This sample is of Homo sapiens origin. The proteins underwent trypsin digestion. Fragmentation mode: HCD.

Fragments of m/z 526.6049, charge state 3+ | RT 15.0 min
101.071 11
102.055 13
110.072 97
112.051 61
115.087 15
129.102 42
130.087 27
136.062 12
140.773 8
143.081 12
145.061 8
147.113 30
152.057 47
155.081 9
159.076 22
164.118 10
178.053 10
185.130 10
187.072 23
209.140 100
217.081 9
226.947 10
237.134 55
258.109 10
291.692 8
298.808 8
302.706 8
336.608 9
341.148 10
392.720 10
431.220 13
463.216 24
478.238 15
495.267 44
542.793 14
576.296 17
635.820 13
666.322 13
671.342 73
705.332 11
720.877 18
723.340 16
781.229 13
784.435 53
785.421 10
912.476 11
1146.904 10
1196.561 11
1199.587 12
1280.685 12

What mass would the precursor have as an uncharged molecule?
1576.793 Da, the result of (m/z minus 1.00728) times 3.

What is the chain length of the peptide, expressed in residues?
Number of residues: 15.

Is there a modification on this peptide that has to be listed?
Nope.

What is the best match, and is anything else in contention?
HVAADTAQPRPTGEK
Probability: 0.99
Next best: none in contention

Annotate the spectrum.
101.071 is immonium Q | 102.055 is immonium E | 110.072 is immonium H | 115.087 is int AA-CO | 129.102 is y1-H2O | 130.087 is y1-NH3 | 143.081 is int AA | 147.113 is y1 | 159.076 is int TG | 187.072 is int AD | 209.140 is a2 | 217.081 is int DT | 237.134 is b2 | 258.109 is int AAD | 392.720 is y7 2+ | 542.793 is y10 2+ | 635.820 is y12 2+ | 666.322 is b7 | 671.342 is y13 2+ | 720.877 is y14 2+ | 784.435 is y7 | 1199.587 is y11

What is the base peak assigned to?
The peak at m/z 209.140 is assigned to a2, which represents the first 2 residues (HV), charge 1+, minus CO.

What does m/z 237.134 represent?
The m/z 237.134 peak is b2, meaning the first 2 residues (HV), charge 1+.